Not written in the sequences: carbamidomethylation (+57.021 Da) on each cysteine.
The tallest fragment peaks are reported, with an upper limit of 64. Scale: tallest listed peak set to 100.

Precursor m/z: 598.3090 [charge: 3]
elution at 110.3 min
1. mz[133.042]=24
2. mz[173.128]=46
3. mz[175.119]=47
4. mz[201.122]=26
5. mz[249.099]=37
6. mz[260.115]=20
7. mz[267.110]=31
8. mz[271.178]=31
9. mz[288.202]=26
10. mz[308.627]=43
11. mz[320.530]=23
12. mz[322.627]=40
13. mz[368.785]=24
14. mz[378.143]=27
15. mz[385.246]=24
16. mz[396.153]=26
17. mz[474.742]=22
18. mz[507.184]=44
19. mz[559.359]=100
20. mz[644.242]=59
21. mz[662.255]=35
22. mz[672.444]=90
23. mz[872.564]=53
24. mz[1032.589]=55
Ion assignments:
mz,ion
175.119,y1 +R
288.202,y2 +L
559.359,y5 +ASL
672.444,y6 +L
872.564,y8 +SI
1032.589,y9 +C
267.110,b2 +EH
396.153,b3 +E
662.255,b5 +EH
271.178,y2-NH3
249.099,b2-H2O
378.143,b3-H2O
507.184,b4-H2O
644.242,b5-H2O
322.627,b5-H2O++
173.128,int. SI-CO
201.122,int. SI
385.246,int. SILA
133.042,immonium C(cam)
Assignment: EHEEHVCSILASLLR (very strong)
Modified residues: only the fixed ones; Precursor error: +6.4 ppm; Share of listed intensity explained: 86%; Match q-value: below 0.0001; Taxon: Homo sapiens; Residues whose order the peaks leave open: E1-H2, E4-H5, S8-I9, A11-L13

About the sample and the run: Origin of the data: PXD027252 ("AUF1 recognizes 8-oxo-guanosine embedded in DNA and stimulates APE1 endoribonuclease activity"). Species of origin: Homo sapiens. The study sought proteins that specifically recognise 8-oxo-guanosine ribonucleotides embedded in DNA, using biotinylated double-stranded oligonucleotide baits in pull-down assays followed by LC-MS/MS. Baits carried an unmodified ribo-G, an 8-oxo-riboG, or a ribose abasic-site analogue (rF) opposite dC, each under two IP conditions (300 and 400). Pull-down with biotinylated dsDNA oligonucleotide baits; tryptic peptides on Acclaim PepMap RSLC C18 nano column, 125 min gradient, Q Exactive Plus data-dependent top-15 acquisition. Proteins were subjected to digestion with trypsin. MS2 fragmentation method: HCD.